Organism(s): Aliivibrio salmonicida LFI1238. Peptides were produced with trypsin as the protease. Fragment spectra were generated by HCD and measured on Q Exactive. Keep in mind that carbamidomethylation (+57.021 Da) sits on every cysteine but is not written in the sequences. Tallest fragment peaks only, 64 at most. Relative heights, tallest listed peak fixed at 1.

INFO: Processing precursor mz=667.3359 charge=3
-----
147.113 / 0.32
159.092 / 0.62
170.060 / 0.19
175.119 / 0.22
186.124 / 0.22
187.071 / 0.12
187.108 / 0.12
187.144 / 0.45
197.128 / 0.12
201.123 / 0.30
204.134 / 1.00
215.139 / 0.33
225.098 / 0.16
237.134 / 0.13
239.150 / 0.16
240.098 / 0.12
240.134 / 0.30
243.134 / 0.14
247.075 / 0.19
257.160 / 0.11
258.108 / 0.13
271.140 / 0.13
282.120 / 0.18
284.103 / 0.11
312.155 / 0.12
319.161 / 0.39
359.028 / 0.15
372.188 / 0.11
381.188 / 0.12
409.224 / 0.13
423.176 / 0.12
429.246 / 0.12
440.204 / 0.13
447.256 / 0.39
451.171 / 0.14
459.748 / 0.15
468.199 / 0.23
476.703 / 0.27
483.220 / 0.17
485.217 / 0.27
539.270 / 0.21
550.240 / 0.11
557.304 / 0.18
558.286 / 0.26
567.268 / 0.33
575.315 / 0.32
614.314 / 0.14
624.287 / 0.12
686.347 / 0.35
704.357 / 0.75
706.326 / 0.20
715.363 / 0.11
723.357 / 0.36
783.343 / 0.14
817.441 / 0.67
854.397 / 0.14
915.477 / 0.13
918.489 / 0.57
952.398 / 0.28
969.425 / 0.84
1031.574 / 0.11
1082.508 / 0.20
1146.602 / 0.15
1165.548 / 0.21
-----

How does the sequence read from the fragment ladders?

Given a precursor m/z of 667.3359 and a charge of 3+, the neutral mass equals 1998.986 Da.

Series: y; read from: C-terminus; start: water plus a proton (19.018):
y1 147.113: +128.095 = K
y2 204.134: +57.021 = G
y3 319.161: +115.027 = D
y4 447.256: +128.095 = K
y5 575.315: +128.059 = Q
y6 704.357: +129.042 = E
y7 817.441: +113.084 = L/I
y8 918.489: +101.048 = T
y9 1031.574: +113.085 = L/I
y10 1146.602: +115.028 = D
The gap from the last y ion to the whole peptide (MH+) is 853.39, which corresponds to unidentified residues

b-ion ladder, read starting at the N-terminus, from a single proton (1.007):
b? 468.199: +467.192 = unidentified residues
b? 567.268: +99.069 = V
b? 624.287: +57.019 = G
b? 723.357: +99.070 = V
b? 854.397: +131.040 = M
b? 969.425: +115.028 = D
b? 1082.508: +113.083 = L/I

These singly charged ions give only part of the sequence: <467.192>VGVMDLTLEQKDGK. Leu and Ile weigh the same, so both are written L.

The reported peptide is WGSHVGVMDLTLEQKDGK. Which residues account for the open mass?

Gap 467.192 -> WGSH (467.192)
Total: 1998.983 Da calculated, 1998.986 Da from the precursor.

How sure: 99%
Ions assigned: 204.134 = y2; 969.425 = b9; 704.357 = y6; 817.441 = y7; 159.092 = immonium W; 918.489 = y8; 187.144 = LT-CO internal; 447.256 = y4; 319.161 = y3; 723.357 = b7; 686.347 = y6-H2O; 215.139 = LT internal; 567.268 = b5; 147.113 = y1; 575.315 = y5; 485.217 = b9^2+; 558.286 = y5-NH3; 468.199 = b4; 186.124 = y2-H2O; 539.270 = a5; 1165.548 = b11-H2O; 1082.508 = b10; 247.075 = MD internal; 557.304 = y5-H2O; 282.120 = GSH internal; 225.098 = SH internal; 459.748 = y8^2+; 1146.602 = y10; 243.134 = LE internal; 854.397 = b8; 440.204 = a4; 409.224 = y7^2+; 258.108 = EQ internal; 237.134 = HV internal; 429.246 = y4-H2O; 187.108 = y2-NH3; 240.098 = EQ-H2O internal; 624.287 = b6; 381.188 = GSHV internal; 197.128 = LT-H2O internal; 372.188 = QKD internal; 1031.574 = y9; 257.160 = QK internal